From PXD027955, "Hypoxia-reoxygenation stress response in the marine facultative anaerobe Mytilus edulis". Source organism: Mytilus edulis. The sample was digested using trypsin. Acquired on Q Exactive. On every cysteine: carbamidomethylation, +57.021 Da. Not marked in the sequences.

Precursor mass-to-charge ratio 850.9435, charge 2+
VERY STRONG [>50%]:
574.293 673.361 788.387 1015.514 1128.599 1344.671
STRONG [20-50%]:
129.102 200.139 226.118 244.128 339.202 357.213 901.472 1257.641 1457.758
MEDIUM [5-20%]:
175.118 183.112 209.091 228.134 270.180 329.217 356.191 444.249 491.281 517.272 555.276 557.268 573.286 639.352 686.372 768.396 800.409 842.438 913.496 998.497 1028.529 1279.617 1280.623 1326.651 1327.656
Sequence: DKLSELNIDVGPSASR (99%)
Modified residues: none | Elemental formula: C71H121N21O27 | Error: -1.0 ppm | Species: Mytilus edulis | Order not fixed by the main ion series: D1-K2, P12-S15
Peak labels: 175.12 -> y1, 517.27 -> y5, 574.29 -> y6, 673.36 -> y7, 788.39 -> y8, 901.47 -> y9, 1015.51 -> y10, 1128.60 -> y11, 1257.64 -> y12, 1344.67 -> y13, 1457.76 -> y14, 244.13 -> b2, 357.21 -> b3, 444.25 -> b4, 573.29 -> b5, 686.37 -> b6, 800.41 -> b7, 913.50 -> b8, 1028.53 -> b9, 557.27 -> y6-NH3, 1326.65 -> y13-H2O, 1327.66 -> y13-NH3, 226.12 -> b2-H2O, 339.20 -> b3-H2O, 555.28 -> b5-H2O, 329.22 -> a3, 200.14 -> int. LN-CO, 228.13 -> int. LN